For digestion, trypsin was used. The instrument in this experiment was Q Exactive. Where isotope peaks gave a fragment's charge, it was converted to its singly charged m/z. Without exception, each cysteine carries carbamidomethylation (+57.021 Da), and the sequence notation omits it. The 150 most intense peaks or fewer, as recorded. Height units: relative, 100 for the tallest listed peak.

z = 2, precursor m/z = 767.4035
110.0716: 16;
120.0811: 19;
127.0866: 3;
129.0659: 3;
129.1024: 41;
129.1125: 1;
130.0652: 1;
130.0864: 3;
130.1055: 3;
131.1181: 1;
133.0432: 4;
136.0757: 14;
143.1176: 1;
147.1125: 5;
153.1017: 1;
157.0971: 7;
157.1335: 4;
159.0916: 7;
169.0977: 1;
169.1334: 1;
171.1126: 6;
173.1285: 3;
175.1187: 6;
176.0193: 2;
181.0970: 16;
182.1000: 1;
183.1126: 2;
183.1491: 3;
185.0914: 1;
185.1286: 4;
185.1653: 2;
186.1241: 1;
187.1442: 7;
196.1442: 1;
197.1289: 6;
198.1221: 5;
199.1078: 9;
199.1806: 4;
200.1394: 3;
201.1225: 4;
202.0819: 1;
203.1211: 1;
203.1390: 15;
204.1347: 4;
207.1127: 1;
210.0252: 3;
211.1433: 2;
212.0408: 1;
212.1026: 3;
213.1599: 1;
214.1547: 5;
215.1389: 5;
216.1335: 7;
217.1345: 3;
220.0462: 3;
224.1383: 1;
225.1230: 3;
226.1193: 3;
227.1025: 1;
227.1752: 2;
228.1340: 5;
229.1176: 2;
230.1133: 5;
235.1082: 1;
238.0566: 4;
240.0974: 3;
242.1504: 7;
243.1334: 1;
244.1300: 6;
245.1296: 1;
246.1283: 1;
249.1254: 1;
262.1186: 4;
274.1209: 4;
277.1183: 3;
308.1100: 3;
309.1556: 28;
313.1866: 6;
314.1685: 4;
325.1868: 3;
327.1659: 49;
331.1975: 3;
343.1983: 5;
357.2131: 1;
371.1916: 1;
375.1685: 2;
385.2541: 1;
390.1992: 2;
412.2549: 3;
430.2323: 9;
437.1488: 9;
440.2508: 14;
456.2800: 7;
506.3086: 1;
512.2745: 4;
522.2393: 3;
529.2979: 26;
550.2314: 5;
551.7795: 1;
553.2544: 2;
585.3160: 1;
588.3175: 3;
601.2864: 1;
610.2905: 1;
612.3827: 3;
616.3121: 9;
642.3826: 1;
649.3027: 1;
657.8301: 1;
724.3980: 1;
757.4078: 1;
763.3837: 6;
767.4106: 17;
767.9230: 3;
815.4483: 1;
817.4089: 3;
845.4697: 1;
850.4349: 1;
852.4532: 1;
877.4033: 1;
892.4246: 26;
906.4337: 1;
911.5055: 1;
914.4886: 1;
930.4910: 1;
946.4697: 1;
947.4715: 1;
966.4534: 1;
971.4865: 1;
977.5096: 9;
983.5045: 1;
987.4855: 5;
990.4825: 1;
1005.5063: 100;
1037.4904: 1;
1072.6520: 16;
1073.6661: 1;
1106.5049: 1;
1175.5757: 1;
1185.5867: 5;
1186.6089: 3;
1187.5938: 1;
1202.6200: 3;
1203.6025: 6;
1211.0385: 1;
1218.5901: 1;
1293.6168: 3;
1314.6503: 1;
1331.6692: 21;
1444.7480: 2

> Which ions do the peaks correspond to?
1005.5063 is b8, 327.1659 is int(PTQ), 309.1556 is int(PTQ-H2O), 529.2979 is y5, 892.4246 is b7, 1331.6692 is b11, 120.0811 is imm. F, 203.1390 is y2, 440.2508 is int(IPTQ), 437.1488 is int(CFE), 616.3121 is b5, 977.5096 is a8, 216.1335 is a2, 456.2800 is b4, 1203.6025 is b10, 763.3837 is b6, 244.1300 is b2, 313.1866 is y3-H2O, 343.1983 is b3, 550.2314 is int(LCFE), 987.4855 is b8-H2O, 1185.5867 is b10-H2O, 133.0432 is imm. C(cam), 185.1286 is y2-H2O, 512.2745 is y5-NH3, 314.1685 is y3-NH3, 226.1193 is b2-H2O, 588.3175 is a5, 331.1975 is y3, 325.1868 is b3-H2O, 1444.7480 is b12, 390.1992 is int(FEI), 1314.6503 is b11-NH3, 642.3826 is y6, 551.7795 is b9++, 227.1025 is b2-NH3, 657.8301 is b11-NH3++

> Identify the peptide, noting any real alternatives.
{"KDVLCFEIPTQIA": "high, 99%"}